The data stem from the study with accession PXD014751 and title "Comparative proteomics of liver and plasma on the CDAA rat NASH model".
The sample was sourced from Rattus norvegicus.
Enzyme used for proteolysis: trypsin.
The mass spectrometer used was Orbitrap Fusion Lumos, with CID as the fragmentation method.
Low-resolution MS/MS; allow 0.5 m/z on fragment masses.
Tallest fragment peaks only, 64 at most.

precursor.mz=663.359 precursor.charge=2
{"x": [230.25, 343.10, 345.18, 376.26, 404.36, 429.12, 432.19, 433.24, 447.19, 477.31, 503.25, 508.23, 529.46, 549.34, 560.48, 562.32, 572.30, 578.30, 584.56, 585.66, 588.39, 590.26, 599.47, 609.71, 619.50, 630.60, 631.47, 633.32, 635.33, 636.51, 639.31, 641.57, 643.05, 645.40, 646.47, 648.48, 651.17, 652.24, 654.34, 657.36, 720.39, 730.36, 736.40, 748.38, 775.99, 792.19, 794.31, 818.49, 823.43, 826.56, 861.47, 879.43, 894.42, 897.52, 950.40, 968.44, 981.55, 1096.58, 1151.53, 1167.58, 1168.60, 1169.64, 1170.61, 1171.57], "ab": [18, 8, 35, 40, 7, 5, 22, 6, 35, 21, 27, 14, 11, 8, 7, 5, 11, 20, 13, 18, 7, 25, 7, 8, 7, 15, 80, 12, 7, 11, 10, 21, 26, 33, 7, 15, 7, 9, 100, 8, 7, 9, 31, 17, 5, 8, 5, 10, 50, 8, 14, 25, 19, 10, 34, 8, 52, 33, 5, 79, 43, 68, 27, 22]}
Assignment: [+229.1629]-DSASASMAK[+229.1629] - almost certain
Formula: C49[13C]8H98N12[15N]2O19S | Intensity explained: 45% | Protein: Long-chain specific acyl-CoA dehydrogenase, mitochondrial (Acadl, P15650) | Taxon: Rattus norvegicus | Measured neutral mass: 1324.703 Da
Fragment matches: b1 (345.18); y1 (376.26); a2 (404.36); b2 (432.19); b2 M+1 (433.24); y2 (447.19); b3 (503.25); a4 (562.32); b4-H2O (572.30); y3 (578.30); b4 (590.26); a5 (633.32); p-H2O²⁺ (654.34); a6 (720.39); b6-H2O (730.36); y5 (736.40); b6 (748.38); y6 (823.43); b7-H2O (861.47); b7 (879.43); y7 (894.42); b8 (950.40); y8 (981.55)